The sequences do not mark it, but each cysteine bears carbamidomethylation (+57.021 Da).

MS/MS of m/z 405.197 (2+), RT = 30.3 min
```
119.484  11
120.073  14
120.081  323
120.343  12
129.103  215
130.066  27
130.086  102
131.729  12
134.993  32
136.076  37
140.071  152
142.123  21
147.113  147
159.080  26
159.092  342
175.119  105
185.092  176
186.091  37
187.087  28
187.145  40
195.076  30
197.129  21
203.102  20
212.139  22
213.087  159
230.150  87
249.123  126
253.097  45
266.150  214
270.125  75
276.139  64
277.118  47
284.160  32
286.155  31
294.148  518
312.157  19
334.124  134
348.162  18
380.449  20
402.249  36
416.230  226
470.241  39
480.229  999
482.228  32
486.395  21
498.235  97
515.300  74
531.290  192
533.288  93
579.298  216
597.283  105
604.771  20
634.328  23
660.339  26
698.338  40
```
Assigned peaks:
147.113: y1
294.148: y2
480.229: y3
579.298: y4
129.103: y1-H2O
130.086: y1-NH3
230.150: y2-CH4SO
276.139: y2-H2O
277.118: y2-NH3
416.230: y3-CH4SO
515.300: y4-CH4SO
213.087: b2-H2O
312.157: b3-H2O
498.235: b4-H2O
203.102: a2
286.155: internal VW
334.124: internal WM[+15.9949]
159.092: imm(W)
Putative peptide: ETVWM[+15.9949]K
Posterior probability: 98%
Alternative assignments: none
Modified residues: oxidation on M5
Formula: C36H56N8O11S
Calculated monoisotopic mass: 808.3789 Da
Taxon: Homo sapiens
Measured neutral mass: 808.379 Da
Stretches of unproven order: E1-T2

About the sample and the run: Sample source (organism): Homo sapiens. Protease for the digest: trypsin. Fragmentation was carried out by HCD.